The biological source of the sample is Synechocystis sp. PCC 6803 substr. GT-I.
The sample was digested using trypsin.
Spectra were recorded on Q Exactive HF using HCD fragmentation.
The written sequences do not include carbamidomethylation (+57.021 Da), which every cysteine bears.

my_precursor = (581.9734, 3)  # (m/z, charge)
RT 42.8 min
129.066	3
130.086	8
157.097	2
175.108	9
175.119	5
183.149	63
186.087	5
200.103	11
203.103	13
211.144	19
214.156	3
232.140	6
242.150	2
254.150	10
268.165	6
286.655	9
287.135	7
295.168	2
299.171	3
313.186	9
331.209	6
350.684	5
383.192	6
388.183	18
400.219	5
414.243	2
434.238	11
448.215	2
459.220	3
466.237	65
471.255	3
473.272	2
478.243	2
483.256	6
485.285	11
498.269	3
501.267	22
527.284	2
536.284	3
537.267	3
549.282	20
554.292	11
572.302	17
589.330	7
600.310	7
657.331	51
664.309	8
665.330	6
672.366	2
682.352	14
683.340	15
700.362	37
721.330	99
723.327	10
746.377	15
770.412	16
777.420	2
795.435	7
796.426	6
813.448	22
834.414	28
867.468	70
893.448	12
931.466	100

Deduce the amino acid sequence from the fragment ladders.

With m/z 581.9734 and charge 3+, the precursor has a neutral mass of 1742.898 Da.

Start at 19.018 (water plus a proton) and follow the y series from the C-terminus:
y1 175.119: +156.101 = R
y2 232.140: +57.021 = G
y3 331.209: +99.069 = V
y4 478.243: +147.034 = M(+15.99)
y5 549.282: +71.039 = A
y6 664.309: +115.027 = D
y7 721.330: +57.021 = G
y8 834.414: +113.084 = L/I
y9 931.466: +97.052 = P
From the last y ion to the intact peptide (MH+): 812.44 = a stretch that the mass alone does not identify

b series, reading in from the N-terminus, initial value a proton (1.007):
b2 203.103: +202.096 = perhaps A + M, or T + T (order unknown)
b4 388.183: +185.080 = perhaps A + N, or G + Q (order unknown)
b5 501.267: +113.084 = L/I
b6 572.302: +71.035 = A
b7 700.362: +128.060 = Q
b8 813.448: +113.086 = L/I

Together the steps give [202.096][185.080]LAQLPLGDAM[Oxidation]VGR, with each open stretch written as its mass. Mass does not tell L from I, so L stands for either.

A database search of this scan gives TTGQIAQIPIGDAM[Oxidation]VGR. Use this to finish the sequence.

Gap 202.096 -> TT (202.095)
Gap 185.080 -> GQ (185.080)
The whole peptide comes to 1742.899 Da, against 1742.898 measured.

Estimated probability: 99%
Ions assigned: 931.466 = y9, 721.330 = y7, 867.468 = y9-CH4SO, 466.237 = y9++, 183.149 = internal IP-CO, 657.331 = y7-CH4SO, 700.362 = b7, 834.414 = y8, 813.448 = b8, 501.267 = b5, 549.282 = y5, 211.144 = internal IP, 388.183 = b4, 572.302 = b6, 770.412 = y8-CH4SO, 683.340 = b7-NH3, 682.352 = b7-H2O, 203.103 = b2, 200.103 = internal AQ, 434.238 = y9-CH4SO++, 554.292 = b6-H2O, 485.285 = y5-CH4SO, 175.108 = a2, 313.186 = internal QIA, 664.309 = y6, 287.135 = internal TGQ, 795.435 = b8-H2O, 600.310 = y6-CH4SO, 796.426 = b8-NH3, 268.165 = internal PIG, 232.140 = y2, 331.209 = y3, 483.256 = b5-H2O, 383.192 = internal PIGD, 400.219 = internal TGQI, 186.087 = internal GQ, 175.119 = y1, 299.171 = internal GQI, 214.156 = internal QI-CO, 157.097 = internal VG, 672.366 = a7, 473.272 = a5, 478.243 = y4, 242.150 = internal QI, 414.243 = y4-CH4SO